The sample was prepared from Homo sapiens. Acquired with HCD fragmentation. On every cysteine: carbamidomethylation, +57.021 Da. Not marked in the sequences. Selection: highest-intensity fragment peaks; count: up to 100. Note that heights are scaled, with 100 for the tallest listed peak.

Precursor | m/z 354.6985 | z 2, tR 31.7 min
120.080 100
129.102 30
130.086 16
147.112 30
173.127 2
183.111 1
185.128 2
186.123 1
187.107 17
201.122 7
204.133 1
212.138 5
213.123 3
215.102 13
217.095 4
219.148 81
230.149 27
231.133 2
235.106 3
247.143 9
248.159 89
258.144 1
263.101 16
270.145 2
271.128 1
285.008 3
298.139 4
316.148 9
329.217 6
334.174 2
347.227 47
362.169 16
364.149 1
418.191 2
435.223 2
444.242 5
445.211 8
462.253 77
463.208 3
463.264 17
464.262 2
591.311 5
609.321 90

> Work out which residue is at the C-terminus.
Lysine, K.

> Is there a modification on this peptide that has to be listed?
No, none to report.

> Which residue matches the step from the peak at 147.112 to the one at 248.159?
The gap comes to 101.047. The residue that fits is threonine (T), residue mass 101.048.

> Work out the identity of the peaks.
- immonium F, 120.080
- y1-18, 129.102
- y1-17, 130.086
- y1, 147.112
- internal VT-28, 173.127
- internal VT-18, 183.111
- internal DV-28, 187.107
- internal VT, 201.122
- internal DV, 215.102
- a2, 219.148
- y2-18, 230.149
- y2-17, 231.133
- internal FD-28, 235.106
- b2, 247.143
- y2, 248.159
- internal FD, 263.101
- internal DVT-18, 298.139
- internal DVT, 316.148
- y3-18, 329.217
- a3, 334.174
- y3, 347.227
- b3, 362.169
- y4-18, 444.242
- y4, 462.253
- y5-18, 591.311
- y5, 609.321

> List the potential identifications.
  VFDVTK (0.99)

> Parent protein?
Diacylglycerol kinase epsilon (DGKE, P52429), residues 249 to 254; it is shared, with other genes numbering 2.

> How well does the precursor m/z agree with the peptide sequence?
With a calculated m/z of 354.7000, the error comes to -4.1 ppm.

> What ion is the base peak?
For m/z 120.080, the assignment is immonium F: the immonium ion of phenylalanine.

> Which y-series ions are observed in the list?
y1, y2, y3, y4 and y5.